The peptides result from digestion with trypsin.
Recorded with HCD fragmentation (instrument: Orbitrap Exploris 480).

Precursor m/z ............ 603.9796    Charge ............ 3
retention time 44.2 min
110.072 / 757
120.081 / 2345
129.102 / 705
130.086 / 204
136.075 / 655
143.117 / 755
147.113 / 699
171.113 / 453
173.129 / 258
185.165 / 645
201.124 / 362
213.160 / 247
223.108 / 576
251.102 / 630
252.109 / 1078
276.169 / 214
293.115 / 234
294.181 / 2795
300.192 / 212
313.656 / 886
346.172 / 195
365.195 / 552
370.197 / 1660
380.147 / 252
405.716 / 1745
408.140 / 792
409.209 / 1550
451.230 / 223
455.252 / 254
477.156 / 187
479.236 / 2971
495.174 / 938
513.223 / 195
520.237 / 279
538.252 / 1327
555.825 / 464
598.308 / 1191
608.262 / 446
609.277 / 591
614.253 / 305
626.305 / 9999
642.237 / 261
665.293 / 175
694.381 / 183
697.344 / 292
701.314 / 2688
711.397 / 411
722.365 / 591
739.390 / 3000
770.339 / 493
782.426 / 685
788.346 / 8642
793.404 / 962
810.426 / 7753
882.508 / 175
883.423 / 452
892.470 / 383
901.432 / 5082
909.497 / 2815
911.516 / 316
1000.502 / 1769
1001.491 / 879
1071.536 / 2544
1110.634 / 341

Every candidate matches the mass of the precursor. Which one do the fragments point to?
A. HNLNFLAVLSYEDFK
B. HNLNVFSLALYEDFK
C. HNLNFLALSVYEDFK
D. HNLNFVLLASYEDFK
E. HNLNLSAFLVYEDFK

Answer: A

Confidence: near certain
Fragment assignments: 110.07 immonium H; 120.08 immonium F; 129.10 y(1)-H2O; 130.09 y(1)-NH3; 136.08 immonium Y; 143.12 internal AV-CO; 147.11 y(1); 171.11 internal AV; 173.13 internal LS-CO; 185.17 internal VL-CO; 201.12 internal LS; 213.16 internal VL; 223.11 internal SY-CO; 251.10 internal SY; 252.11 b(2); 276.17 y(2)-H2O; 293.12 internal YE; 294.18 y(2); 300.19 internal VLS; 313.66 b(5)²⁺; 365.20 b(3); 370.20 b(6)²⁺; 380.15 internal SYE; 405.72 b(7)²⁺; 408.14 internal YED; 409.21 y(3); 455.25 b(8)²⁺; 479.24 b(4); 495.17 internal SYED; 520.24 y(4)-H2O; 538.25 y(4); 598.31 p-NH3³⁺; 609.28 b(5)-NH3; 626.31 b(5); 701.31 y(5); 711.40 a(6); 722.37 b(6)-NH3; 739.39 b(6); 770.34 y(6)-H2O; 782.43 a(7); 788.35 y(6); 793.40 b(7)-NH3; 810.43 b(7); 883.42 y(7)-H2O; 892.47 b(8)-NH3; 901.43 y(7); 909.50 b(8); 1000.50 y(8); 1071.54 y(9)